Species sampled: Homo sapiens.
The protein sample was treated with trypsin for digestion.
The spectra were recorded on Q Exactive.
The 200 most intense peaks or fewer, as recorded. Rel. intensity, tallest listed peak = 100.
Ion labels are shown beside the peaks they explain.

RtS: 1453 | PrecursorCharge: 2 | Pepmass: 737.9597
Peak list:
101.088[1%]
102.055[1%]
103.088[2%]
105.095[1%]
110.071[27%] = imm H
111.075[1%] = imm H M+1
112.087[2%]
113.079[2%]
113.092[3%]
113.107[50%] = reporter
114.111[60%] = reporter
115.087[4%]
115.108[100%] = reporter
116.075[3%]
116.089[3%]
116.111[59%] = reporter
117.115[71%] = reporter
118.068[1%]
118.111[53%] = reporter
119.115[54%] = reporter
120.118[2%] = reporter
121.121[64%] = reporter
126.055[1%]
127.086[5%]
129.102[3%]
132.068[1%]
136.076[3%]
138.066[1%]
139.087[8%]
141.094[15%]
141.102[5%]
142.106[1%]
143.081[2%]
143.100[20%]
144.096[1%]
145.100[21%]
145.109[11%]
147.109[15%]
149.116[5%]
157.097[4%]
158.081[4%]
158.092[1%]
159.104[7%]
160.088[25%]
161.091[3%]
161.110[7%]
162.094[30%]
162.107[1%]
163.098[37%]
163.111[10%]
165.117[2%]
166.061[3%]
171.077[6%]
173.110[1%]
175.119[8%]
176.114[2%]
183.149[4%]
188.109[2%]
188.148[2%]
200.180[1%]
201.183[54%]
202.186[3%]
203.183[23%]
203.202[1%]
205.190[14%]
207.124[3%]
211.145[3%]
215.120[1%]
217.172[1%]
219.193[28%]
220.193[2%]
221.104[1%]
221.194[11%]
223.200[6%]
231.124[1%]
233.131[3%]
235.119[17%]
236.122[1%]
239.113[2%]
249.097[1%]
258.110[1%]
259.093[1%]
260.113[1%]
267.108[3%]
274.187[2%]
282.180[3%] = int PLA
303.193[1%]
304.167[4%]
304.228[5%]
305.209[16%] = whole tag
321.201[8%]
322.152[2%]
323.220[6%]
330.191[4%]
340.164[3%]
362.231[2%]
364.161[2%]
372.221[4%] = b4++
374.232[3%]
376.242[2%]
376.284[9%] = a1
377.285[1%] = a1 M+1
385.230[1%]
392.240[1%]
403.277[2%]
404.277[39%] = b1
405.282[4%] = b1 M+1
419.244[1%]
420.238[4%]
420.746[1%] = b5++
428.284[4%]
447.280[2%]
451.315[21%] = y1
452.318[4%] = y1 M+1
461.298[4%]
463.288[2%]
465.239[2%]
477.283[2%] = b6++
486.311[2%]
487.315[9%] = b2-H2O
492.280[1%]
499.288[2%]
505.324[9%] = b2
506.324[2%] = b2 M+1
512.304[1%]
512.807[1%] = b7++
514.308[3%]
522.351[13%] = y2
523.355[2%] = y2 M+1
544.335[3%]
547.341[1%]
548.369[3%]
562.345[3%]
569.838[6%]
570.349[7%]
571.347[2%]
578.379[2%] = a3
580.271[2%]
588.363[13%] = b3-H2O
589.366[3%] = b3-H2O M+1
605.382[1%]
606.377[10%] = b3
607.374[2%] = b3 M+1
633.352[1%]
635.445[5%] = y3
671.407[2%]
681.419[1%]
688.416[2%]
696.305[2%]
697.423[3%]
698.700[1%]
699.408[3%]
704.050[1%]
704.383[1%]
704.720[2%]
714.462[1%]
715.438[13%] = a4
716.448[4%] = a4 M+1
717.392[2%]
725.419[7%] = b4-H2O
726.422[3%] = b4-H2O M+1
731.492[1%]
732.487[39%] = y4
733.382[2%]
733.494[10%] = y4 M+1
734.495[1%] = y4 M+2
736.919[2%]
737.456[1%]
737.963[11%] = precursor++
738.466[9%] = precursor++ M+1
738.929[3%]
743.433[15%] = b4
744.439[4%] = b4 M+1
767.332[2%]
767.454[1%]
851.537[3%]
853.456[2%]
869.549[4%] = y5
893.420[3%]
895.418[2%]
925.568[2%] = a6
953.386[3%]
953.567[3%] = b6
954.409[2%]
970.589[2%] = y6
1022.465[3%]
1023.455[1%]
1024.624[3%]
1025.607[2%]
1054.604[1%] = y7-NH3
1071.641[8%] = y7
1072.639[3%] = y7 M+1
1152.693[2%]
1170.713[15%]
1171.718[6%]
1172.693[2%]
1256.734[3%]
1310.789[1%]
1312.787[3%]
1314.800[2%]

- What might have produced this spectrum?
  [+304.2054]-VTTHPLAK[+304.2054] - 0.99